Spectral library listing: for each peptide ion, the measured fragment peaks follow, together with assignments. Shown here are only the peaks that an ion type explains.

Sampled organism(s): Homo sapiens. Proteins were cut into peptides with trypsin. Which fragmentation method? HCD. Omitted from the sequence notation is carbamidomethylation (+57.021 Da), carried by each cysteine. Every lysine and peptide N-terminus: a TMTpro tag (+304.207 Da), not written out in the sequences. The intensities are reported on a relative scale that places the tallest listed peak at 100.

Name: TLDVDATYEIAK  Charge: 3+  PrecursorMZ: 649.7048
136.075	100	Imm-Y
155.081	5	AT-H2O internal
159.076	3	DA-CO internal
173.092	4	AT internal
187.071	3	DA internal
187.107	4	DV-CO internal
215.102	13	DV internal
229.118	2	LD internal
237.123	14	TY-CO internal
265.118	16	TY internal
293.113	21	YE internal
305.216	8	whole tag
330.130	5	DVD internal
394.161	3	TYE internal
406.264	11	b1
451.321	61	y1
519.345	16	b2
522.358	92	y2
634.374	78	b3
635.442	37	y3
705.443	2	a4
733.441	32	b4
746.469	4	y4-H2O
764.482	20	y4
830.453	3	b5-H2O
848.468	64	b5
919.506	24	b6
927.546	6	y5
1002.543	52	b7-H2O
1020.553	24	b7
1165.609	4	b8-H2O
1312.664	4	b9
Certainty: very high

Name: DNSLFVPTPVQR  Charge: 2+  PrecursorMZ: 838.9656
120.081	21	Imm-F
175.119	75	y1
286.151	20	y2-NH3
305.215	36	whole tag
325.186	19	PVQ internal
420.243	53	b1
482.272	43	y4-NH3
499.299	34	y4
534.285	14	b2
593.322	14	a3
621.317	36	b3
680.371	29	y6-NH3
697.399	86	y6
706.405	21	a4
734.401	63	b4
796.471	22	y7
830.460	18	precursor-NH3(2+)
853.475	19	a5
881.469	87	b5
943.535	35	y8
980.537	66	b6
1056.624	18	y9
1143.652	22	y10
1240.669	12	y11-NH3
1257.693	100	y11
Certainty: very high

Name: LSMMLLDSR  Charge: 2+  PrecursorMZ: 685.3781
175.119	9	y1
262.151	100	y2
305.216	4	whole tag
390.309	4	a1
418.299	7	b1
463.205	5	SMML internal
636.372	9	b3
767.407	17	b4
880.497	11	b5
952.456	6	y8
1108.608	8	b7
Certainty: very high

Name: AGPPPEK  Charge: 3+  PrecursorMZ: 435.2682
305.214	4	whole tag
376.253	9	b1
433.274	100	b2
451.322	13	y1
562.353	3	y2-H2O
677.417	21	y3
774.469	6	y4
Certainty: very high